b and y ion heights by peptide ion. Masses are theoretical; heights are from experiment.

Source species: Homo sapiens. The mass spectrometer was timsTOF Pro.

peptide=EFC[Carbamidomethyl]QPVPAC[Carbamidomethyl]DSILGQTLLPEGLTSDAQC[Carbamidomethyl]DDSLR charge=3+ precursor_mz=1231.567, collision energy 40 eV
375.235 47 y3
565.208 62 b4
761.329 64 b6
832.365 92 y15²⁺
1088.513 100 y20²⁺
1267.522 39 y11
1404.592 54 b12
1437.627 42 y13
1466.687 50 y27²⁺

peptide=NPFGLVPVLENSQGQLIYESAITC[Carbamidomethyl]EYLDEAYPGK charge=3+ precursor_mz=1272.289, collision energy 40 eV
301.187 49 y3
464.250 100 y4
535.287 45 y5
628.345 13 b6
664.330 60 y6
779.357 34 y7
824.466 58 b8
892.441 70 y8
1004.946 41 y17²⁺
1055.504 86 y9
1066.593 38 b10
1439.658 49 y25²⁺

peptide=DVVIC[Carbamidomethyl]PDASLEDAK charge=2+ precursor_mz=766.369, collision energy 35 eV
215.103 24 b2
314.171 100 b3
333.177 25 y3
427.255 26 b4
462.219 7 y4
575.304 20 y5
587.286 58 b5
662.336 26 y6
733.373 28 y7
848.400 25 y8
945.452 70 y9
957.435 20 b9
1105.483 33 y10
1199.561 30 b11
1218.567 31 y11

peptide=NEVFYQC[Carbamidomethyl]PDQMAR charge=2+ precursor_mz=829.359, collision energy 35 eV
244.093 61 b2
246.156 75 y2
343.161 100 b3
377.197 67 y3
490.230 54 b4
505.255 31 y4
653.293 42 b5
717.335 67 y6
781.352 29 b6
877.365 59 y7
941.382 33 b7
1005.424 32 y8
1168.487 58 y9
1315.556 30 y10

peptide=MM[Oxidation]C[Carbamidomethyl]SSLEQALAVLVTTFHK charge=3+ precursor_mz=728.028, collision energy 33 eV
633.336 48 y5
732.404 100 y6
845.488 34 y7
855.305 71 b7
944.556 96 y8
1015.594 71 y9

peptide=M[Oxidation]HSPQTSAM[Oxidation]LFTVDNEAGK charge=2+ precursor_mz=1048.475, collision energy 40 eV
285.102 100 b2
518.257 79 y5
597.245 85 b5
633.284 38 y6
698.293 38 b6

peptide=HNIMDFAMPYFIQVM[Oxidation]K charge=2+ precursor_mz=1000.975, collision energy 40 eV
294.148 89 y2
521.275 73 y4
611.261 52 b5
758.329 83 b6
960.407 66 b8
1041.544 100 y8
1243.621 88 y10

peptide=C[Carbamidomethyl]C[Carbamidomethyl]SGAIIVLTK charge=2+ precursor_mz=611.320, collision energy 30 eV
248.160 21 y2
321.069 48 b2
361.245 100 y3
408.101 53 b3
460.313 63 y4
465.122 2 b4
536.159 9 b5
573.397 83 y5
649.243 27 b6
686.481 84 y6
757.518 36 y7
762.327 14 b7
814.540 52 y8
861.396 17 b8
901.572 50 y9
974.480 17 b9
1061.602 21 y10
1075.527 12 b10

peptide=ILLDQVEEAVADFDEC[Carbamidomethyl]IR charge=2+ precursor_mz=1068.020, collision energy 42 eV
288.203 13 y2
340.259 54 b3
448.234 43 y3
455.286 66 b4
577.276 45 y4
583.345 73 b5
682.413 73 b6
692.303 100 y5
811.456 58 b7
839.372 36 y6
940.499 46 b8
954.399 44 y7
1011.536 45 b9
1025.436 49 y8
1110.604 90 b10
1124.504 87 y9
1181.641 32 b11
1195.541 28 y10
1296.668 44 b12
1324.584 42 y11
1453.626 67 y12

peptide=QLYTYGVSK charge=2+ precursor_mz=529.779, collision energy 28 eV
242.150 49 b2
405.213 68 b3
506.261 51 b4
553.298 32 y5
654.346 100 y6
817.409 49 y7

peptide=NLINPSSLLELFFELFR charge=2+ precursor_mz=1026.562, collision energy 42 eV
341.218 75 b3
455.261 100 b4
552.314 61 b5
564.314 50 y4
711.382 24 y5
726.378 83 b7
858.451 21 y6
971.535 67 y7

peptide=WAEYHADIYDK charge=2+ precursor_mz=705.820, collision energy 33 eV
258.124 22 b2
262.140 62 y2
387.166 82 b3
425.203 59 y3
538.287 37 y4
550.230 31 b4
653.314 24 y5
687.289 31 b5
724.351 65 y6
758.326 21 b6
861.410 100 y7
873.353 35 b7
986.437 14 b8
1024.473 37 y8
1149.500 33 b9
1153.516 33 y9
1224.553 25 y10
1264.527 43 b10